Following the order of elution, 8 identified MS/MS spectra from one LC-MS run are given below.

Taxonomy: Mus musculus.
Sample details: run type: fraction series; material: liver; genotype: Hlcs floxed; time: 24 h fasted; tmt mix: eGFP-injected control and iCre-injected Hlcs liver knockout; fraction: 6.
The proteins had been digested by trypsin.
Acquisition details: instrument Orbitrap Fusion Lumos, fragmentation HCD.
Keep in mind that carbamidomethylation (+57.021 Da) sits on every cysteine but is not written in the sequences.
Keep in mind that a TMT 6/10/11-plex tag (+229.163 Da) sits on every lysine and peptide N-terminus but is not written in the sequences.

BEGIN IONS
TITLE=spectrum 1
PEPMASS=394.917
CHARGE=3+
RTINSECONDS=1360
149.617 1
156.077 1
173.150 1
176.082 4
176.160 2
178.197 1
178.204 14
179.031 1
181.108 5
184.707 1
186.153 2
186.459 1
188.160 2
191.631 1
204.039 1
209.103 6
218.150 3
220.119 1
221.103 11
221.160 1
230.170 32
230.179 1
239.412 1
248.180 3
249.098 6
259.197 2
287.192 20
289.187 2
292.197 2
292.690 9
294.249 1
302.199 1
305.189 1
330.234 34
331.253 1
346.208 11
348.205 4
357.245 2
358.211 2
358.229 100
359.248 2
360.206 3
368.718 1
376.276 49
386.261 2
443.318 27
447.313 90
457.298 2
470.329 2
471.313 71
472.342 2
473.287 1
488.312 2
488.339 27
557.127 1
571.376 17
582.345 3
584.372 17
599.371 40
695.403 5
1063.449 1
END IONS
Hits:
1) GALQHAK (99%)
Modifications: only the fixed ones
Elemental formula: C47[13C]8H93N13[15N]2O13
Theoretical neutral mass: 1181.7286 Da
Backbone bonds with an ion: 6 of 6
Peak identities: 376.276 y(1), 447.313 y(2), 584.372 y(3), 292.690 y(3)++, 287.192 b(1), 358.229 b(2), 471.313 b(3), 599.371 b(4), 368.718 b(5)++, 359.248 y(1)-NH3, 695.403 y(4)-NH3, 348.205 y(4)-NH3++, 582.345 b(4)-NH3, 360.206 b(5)-NH3++, 259.197 a(1), 330.234 a(2), 443.318 a(3), 571.376 a(4), 181.108 int HA-CO, 209.103 int HA, 230.170 intact tag

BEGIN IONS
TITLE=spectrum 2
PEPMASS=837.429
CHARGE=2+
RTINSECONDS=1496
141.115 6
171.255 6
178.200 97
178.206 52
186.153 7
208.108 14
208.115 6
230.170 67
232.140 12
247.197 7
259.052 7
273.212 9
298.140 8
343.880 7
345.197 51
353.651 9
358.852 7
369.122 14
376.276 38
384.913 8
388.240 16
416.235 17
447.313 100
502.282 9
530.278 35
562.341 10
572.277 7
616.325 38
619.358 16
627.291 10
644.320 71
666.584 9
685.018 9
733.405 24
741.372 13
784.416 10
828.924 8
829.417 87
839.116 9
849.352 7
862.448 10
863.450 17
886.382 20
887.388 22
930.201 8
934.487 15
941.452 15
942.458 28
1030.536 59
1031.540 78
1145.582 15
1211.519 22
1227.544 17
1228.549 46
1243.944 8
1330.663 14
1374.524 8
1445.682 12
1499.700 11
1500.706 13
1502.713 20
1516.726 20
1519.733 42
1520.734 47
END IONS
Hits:
1) DANNPAENGDAK (99%)
Modifications: only the fixed ones
Elemental formula: C63[13C]8H114N18[15N]2O26
Theoretical neutral mass: 1672.8422 Da
Backbone bonds with an ion: 11 of 11
Peak identities: 376.276 y(1), 447.313 y(2), 562.341 y(3), 619.358 y(4), 733.405 y(5), 862.448 y(6), 1030.536 y(8), 345.197 b(1), 416.235 b(2), 530.278 b(3), 644.320 b(4), 741.372 b(5), 941.452 b(7), 1227.544 b(10), 627.291 b(4)-NH3, 388.240 a(2), 502.282 a(3), 616.325 a(4), 298.140 int PAE, 230.170 intact tag

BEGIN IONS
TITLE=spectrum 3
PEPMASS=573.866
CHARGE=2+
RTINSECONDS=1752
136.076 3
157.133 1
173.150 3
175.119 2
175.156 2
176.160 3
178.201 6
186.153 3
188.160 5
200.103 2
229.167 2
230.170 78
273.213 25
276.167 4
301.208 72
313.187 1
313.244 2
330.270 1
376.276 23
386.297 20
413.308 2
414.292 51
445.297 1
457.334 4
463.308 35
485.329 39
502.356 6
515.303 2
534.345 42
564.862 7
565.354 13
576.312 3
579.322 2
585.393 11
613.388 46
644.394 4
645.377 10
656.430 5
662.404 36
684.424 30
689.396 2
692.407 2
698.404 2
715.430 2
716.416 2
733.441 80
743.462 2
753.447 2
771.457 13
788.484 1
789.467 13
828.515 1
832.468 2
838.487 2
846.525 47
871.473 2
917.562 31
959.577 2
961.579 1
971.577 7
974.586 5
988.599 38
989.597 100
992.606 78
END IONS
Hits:
1) AIAQASK (99%)
Modifications: only the fixed ones
Elemental formula: C45[13C]8H93N11[15N]2O14
Theoretical neutral mass: 1145.7174 Da
Backbone bonds with an ion: 6 of 6
Peak identities: 376.276 y(1), 463.308 y(2), 534.345 y(3), 662.404 y(4), 733.441 y(5), 846.525 y(6), 301.208 b(1), 414.292 b(2), 485.329 b(3), 613.388 b(4), 684.424 b(5), 771.457 b(6), 445.297 y(2)-H2O, 644.394 y(4)-H2O, 645.377 y(4)-NH3, 715.430 y(5)-H2O, 716.416 y(5)-NH3, 828.515 y(6)-H2O, 753.447 b(6)-H2O, 273.213 a(1), 386.297 a(2), 457.334 a(3), 585.393 a(4), 656.430 a(5), 743.462 a(6), 564.862 prec-H2O++, 565.354 prec-NH3++, 200.103 int AQ, 313.187 int IAQ, 230.170 intact tag

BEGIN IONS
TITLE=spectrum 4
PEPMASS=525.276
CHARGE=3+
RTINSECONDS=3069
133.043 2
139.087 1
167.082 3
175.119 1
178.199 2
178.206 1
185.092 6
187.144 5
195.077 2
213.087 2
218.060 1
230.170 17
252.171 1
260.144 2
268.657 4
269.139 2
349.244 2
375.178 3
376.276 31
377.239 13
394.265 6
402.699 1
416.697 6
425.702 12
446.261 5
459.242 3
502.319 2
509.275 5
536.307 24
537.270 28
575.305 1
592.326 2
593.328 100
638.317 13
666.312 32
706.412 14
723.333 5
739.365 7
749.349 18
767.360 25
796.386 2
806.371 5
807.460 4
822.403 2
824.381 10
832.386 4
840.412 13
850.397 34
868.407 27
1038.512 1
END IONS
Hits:
1) FCETTIGCK (99%)
Modifications: only the fixed ones
Elemental formula: C62[13C]8H114N14[15N]2O20S2
Theoretical neutral mass: 1572.8046 Da
Backbone bonds with an ion: 8 of 8
Peak identities: 376.276 y(1), 536.307 y(2), 268.657 y(2)++, 593.328 y(3), 706.412 y(4), 807.460 y(5), 377.239 b(1), 537.270 b(2), 666.312 b(3), 767.360 b(4), 868.407 b(5), 1038.512 b(7), 260.144 y(2)-NH3++, 749.349 b(4)-H2O, 850.397 b(5)-H2O, 349.244 a(1), 509.275 a(2), 638.317 a(3), 739.365 a(4), 840.412 a(5), 218.060 int GC, 133.043 C(cam) immonium, 230.170 intact tag

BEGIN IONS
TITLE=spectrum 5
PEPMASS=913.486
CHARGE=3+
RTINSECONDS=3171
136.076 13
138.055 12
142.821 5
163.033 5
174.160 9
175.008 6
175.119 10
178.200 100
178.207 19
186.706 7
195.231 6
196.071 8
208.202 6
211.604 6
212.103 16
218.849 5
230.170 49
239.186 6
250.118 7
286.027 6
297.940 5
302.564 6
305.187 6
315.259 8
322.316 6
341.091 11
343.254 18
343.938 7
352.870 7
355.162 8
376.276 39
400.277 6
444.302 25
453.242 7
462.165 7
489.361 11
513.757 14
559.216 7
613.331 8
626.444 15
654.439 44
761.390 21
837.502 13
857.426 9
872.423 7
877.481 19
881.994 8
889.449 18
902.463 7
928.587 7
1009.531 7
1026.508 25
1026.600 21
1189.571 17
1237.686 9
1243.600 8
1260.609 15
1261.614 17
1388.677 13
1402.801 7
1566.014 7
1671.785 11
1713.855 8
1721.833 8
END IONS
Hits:
1) LTPIPSTSPNLQAYHQGNTQVSR (99%)
Modifications: only the fixed ones
Elemental formula: C116[13C]4H193N34[15N]O38
Theoretical neutral mass: 2737.4350 Da
Backbone bonds with an ion: 11 of 22
Peak identities: 175.119 y(1), 761.390 y(7), 889.449 y(8), 1026.508 y(9), 513.757 y(9)++, 1189.571 y(10), 1260.609 y(11), 1388.677 y(12), 343.254 b(1), 444.302 b(2), 654.439 b(4), 1026.600 b(8), 872.423 y(8)-NH3, 1009.531 b(17)-NH3++, 315.259 a(1), 626.444 a(4), 453.242 int PNLQ, 136.076 Y immonium, 230.170 intact tag, 1261.614 y(11) 13C

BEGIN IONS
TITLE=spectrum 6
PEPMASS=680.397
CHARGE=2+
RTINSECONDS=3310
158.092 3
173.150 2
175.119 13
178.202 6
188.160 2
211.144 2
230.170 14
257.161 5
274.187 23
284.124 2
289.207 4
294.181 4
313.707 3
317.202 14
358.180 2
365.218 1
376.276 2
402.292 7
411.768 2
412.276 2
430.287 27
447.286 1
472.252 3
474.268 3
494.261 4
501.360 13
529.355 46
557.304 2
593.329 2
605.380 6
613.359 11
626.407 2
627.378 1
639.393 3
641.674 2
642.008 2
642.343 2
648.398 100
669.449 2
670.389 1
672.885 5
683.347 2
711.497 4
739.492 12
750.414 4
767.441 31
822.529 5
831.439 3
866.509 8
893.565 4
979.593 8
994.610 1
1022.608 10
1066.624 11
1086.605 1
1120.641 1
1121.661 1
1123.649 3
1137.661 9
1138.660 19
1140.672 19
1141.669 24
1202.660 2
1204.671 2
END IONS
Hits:
1) SLVPLM[Oxidation]AEVR (99%)
Modifications: oxidation on M6
Elemental formula: C57[13C]4H107N14[15N]O17S
Theoretical neutral mass: 1358.7795 Da
Backbone bonds with an ion: 8 of 9
Peak identities: 175.119 y(1), 274.187 y(2), 474.268 y(4), 831.439 y(7), 317.202 b(1), 430.287 b(2), 529.355 b(3), 626.407 b(4), 739.492 b(5), 1086.605 b(8), 158.092 y(1)-NH3, 257.161 y(2)-NH3, 557.304 y(5)-CH4SO, 670.389 y(6)-CH4SO, 767.441 y(7)-CH4SO, 866.509 y(8)-CH4SO, 979.593 y(9)-CH4SO, 412.276 b(2)-H2O, 822.529 b(6)-CH4SO, 893.565 b(7)-CH4SO, 1022.608 b(8)-CH4SO, 289.207 a(1), 402.292 a(2), 501.360 a(3), 711.497 a(5), 648.398 prec-CH4SO++, 358.180 int PLM[Oxidation], 230.170 intact tag

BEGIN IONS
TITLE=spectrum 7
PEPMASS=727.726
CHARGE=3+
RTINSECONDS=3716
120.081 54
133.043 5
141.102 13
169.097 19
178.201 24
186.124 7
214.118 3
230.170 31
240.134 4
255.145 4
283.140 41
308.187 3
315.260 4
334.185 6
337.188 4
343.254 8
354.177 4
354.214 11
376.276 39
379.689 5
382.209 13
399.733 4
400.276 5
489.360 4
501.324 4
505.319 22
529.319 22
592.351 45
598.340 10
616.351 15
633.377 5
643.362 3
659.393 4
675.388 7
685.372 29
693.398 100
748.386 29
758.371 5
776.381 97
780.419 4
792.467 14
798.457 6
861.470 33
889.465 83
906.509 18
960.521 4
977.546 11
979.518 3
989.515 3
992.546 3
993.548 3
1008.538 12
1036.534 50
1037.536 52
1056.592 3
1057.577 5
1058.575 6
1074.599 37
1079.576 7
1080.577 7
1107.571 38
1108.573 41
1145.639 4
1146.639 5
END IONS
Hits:
1) LGESCIFAPANVTSEK (99%)
Modifications: only the fixed ones
Elemental formula: C90[13C]8H159N21[15N]2O30S
Theoretical neutral mass: 2180.1553 Da
Backbone bonds with an ion: 15 of 15
Peak identities: 376.276 y(1), 505.319 y(2), 592.351 y(3), 693.398 y(4), 792.467 y(5), 906.509 y(6), 977.546 y(7), 1074.599 y(8), 1145.639 y(9), 343.254 b(1), 400.276 b(2), 529.319 b(3), 616.351 b(4), 776.381 b(5), 889.465 b(6), 1036.534 b(7), 1107.571 b(8), 675.388 y(4)-H2O, 960.521 y(7)-NH3, 1056.592 y(8)-H2O, 1057.577 y(8)-NH3, 598.340 b(4)-H2O, 758.371 b(5)-H2O, 315.260 a(1), 501.324 a(3), 748.386 a(5), 861.470 a(6), 1008.538 a(7), 1079.576 a(8), 141.102 int AP-CO, 169.097 int AP, 186.124 int NV-CO, 214.118 int NV, 240.134 int APA, 283.140 int PAN, 354.177 int APAN, 382.209 int PANV, 120.081 F immonium, 133.043 C(cam) immonium, 230.170 intact tag, 1037.536 b(7) 13C, 1058.575 y(8)-NH3 13C, 1080.577 a(8) 13C, 1108.573 b(8) 13C, 1146.639 y(9) 13C

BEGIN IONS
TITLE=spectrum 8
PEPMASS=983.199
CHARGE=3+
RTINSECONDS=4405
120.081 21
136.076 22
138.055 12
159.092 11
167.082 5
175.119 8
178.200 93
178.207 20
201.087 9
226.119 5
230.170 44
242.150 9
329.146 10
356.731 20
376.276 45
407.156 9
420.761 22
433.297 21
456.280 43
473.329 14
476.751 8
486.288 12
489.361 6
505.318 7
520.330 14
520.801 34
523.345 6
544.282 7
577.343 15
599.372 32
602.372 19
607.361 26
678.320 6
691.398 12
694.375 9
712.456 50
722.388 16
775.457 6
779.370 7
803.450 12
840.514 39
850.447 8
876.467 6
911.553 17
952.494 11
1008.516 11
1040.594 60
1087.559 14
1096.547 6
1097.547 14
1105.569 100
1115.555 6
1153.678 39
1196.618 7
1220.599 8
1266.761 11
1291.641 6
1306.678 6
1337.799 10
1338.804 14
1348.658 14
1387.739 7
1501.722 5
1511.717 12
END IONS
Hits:
1) AGQILQAELLAVYGADPGTQDSSGK (99%)
Modifications: only the fixed ones
Elemental formula: C123[13C]8H213N31[15N]2O43
Theoretical neutral mass: 2946.5704 Da
Backbone bonds with an ion: 21 of 24
Peak identities: 376.276 y(1), 433.297 y(2), 520.330 y(3), 607.361 y(4), 722.388 y(5), 850.447 y(6), 1008.516 y(8), 1105.569 y(9), 1220.599 y(10), 1291.641 y(11), 1348.658 y(12), 1511.717 y(13), 486.288 b(3), 599.372 b(4), 712.456 b(5), 840.514 b(6), 911.553 b(7), 1040.594 b(8), 1153.678 b(9), 1266.761 b(10), 1337.799 b(11), 1087.559 y(9)-H2O, 544.282 y(9)-H2O++, 201.087 int AE, 242.150 int QI, 329.146 int QAE, 407.156 int YGAD, 136.076 Y immonium, 230.170 intact tag, 1338.804 b(11) 13C